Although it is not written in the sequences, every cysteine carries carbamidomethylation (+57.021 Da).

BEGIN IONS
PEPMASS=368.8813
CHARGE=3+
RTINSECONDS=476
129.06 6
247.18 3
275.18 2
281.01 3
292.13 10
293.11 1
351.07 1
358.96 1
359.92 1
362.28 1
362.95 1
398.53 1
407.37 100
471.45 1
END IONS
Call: YKPITNGRR (high, 90%)
PTMs: none
Formula: C48H81N17O13
Precursor mass error: +1.9 ppm
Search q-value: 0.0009
From protein: Large ribosomal subunit protein uL2 (rplB, A6QJ89)
Protein's organism: Staphylococcus aureus
Stretches of unproven order: Y1-K2, P3-R9
What each peak is:
b2	292.13
y7²⁺	407.37

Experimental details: The sample was obtained from Staphylococcus aureus subsp. aureus str. Newman. Sample conditions: strain: Newman; material: cells; medium: chemically defined medium without methionine; treatment: methionine addition after methionine deprivation; dose: 10 mM methionine; time: 60 min after methionine addition; method: Orbitrap Elite, label-free. Digestion of the proteins employed trypsin. Spectra were acquired by CID fragmentation. Fragment m/z values are accurate only to about 0.5.